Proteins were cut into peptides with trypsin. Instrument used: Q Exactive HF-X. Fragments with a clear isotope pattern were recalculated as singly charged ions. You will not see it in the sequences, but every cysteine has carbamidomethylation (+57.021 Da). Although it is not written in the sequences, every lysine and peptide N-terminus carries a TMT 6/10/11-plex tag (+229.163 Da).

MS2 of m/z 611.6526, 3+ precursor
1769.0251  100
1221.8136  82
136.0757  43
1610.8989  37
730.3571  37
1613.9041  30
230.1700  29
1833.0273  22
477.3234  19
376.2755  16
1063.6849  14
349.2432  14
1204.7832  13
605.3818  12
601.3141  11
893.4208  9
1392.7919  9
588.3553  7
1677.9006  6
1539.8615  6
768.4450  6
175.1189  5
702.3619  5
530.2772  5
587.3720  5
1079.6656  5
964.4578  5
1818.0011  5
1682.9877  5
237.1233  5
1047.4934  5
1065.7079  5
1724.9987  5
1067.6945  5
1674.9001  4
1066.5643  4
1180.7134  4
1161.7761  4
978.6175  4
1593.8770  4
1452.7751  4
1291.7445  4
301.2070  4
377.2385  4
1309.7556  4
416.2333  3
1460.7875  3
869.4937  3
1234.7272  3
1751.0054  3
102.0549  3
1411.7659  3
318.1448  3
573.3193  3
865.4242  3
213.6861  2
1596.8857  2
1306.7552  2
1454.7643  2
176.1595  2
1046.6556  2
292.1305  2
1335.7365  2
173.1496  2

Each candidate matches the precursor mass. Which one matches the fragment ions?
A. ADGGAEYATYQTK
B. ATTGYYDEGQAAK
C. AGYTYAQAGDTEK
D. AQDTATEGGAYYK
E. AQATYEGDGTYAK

A; ADGGAEYATYQTK. Matches (b and y ions) = 12 for A, 2 for B, 2 for C, 2 for D and 3 for E.

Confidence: near certain
Ion assignments:
136.0757,imm(Y)
730.3571,b6
230.1700,cleaved tag
477.3234,y2
376.2755,y1
605.3818,y3
601.3141,b5
893.4208,b7
588.3553,y3-17
768.4450,y4
702.3619,a6
530.2772,b4
587.3720,y3-18
964.4578,b8
1047.4934,b9-18
301.2070,b1
416.2333,b2
869.4937,y5
102.0549,imm(E)
573.3193,a5
865.4242,a7